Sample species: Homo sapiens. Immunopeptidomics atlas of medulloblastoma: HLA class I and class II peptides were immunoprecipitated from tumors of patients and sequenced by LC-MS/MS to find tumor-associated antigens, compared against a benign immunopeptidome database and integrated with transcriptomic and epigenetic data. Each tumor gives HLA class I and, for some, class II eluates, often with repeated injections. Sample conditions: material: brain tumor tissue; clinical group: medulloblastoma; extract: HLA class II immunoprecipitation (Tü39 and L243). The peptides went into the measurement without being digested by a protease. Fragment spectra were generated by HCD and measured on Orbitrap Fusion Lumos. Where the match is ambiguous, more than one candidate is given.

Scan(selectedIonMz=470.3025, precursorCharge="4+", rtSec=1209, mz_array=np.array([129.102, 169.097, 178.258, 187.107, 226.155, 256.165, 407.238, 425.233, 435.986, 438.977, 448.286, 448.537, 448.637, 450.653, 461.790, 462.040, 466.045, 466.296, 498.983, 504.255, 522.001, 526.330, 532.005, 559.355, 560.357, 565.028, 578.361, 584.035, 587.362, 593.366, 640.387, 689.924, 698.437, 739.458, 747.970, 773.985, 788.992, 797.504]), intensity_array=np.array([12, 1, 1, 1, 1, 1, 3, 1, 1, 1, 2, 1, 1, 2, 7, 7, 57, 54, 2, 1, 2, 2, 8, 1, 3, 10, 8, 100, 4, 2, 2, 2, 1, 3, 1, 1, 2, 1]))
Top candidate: KGVVVVIKRRSGQRKPA, probability 90%
Molecular formula: C82H152N30O20 | Theoretical neutral mass: 1877.1799 Da | Matched intensity: 81% | Backbone bonds with an ion: 7 of 16 | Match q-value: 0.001 | Source protein: Large ribosomal subunit protein eL28 (RPL28, P46779) | Precursor neutral mass: 1877.181 Da | Residues whose order the peaks leave open: V6-R14, P16-A17
Explained peaks: 169.10 b2-NH3 | 187.11 y2 | 226.16 internal KP | 256.17 internal GVV | 466.05 parent-NH3++++ | 466.30 parent-NH3++++ isotope | 498.98 y13+++ | 522.00 b14+++ | 532.01 y14+++ | 565.03 y15+++ | 584.04 y16+++ | 640.39 y11-NH3++ | 689.92 y12-NH3++ | 698.44 y12++ | 739.46 y13-NH3++ | 747.97 y13++ | 773.99 b14-NH3++ | 788.99 y14-NH3++ | 797.50 y14++